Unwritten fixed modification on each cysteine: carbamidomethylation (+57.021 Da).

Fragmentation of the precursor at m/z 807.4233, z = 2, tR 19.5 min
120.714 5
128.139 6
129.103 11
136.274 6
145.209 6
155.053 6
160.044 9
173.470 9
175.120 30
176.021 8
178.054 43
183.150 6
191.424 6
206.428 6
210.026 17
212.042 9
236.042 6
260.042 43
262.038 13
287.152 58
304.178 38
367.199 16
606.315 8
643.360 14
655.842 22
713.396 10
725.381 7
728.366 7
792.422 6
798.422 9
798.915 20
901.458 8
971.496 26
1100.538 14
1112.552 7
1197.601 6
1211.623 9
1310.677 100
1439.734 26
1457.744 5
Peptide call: FRPIEGNSPNVVER (confidence 0.99)
Modified residues: none
Molecular formula: C70H112N22O22
Monoisotopic mass: 1612.8322 Da
Cleavages seen: 7 of 13
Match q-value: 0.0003
Protein match: ATP synthase subunit alpha (atpA, Q1Q3H2)
Position in protein: 126-139
Precursor neutral mass: 1612.832 Da
Residues the ladder does not order: F1-R2, P3-I4, G6-S8, P9-N10, V12-E13
Assigned peaks: y(1) (175.120); b(2)-NH3 (287.152); b(2) (304.178); b(11)(2+) (606.315); b(5) (643.360); y(6) (713.396); y(13)-NH3(2+) (725.381); p-H2O(2+) (798.422); p-NH3(2+) (798.915); b(8) (901.458); y(9) (971.496); y(10) (1100.538); b(10) (1112.552); b(11) (1211.623); b(13) (1439.734)

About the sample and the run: This sample is of Candidatus Kuenenia stuttgartensis origin. Protein cleavage by trypsin. The spectra come from Orbitrap Fusion, and fragmentation was by HCD.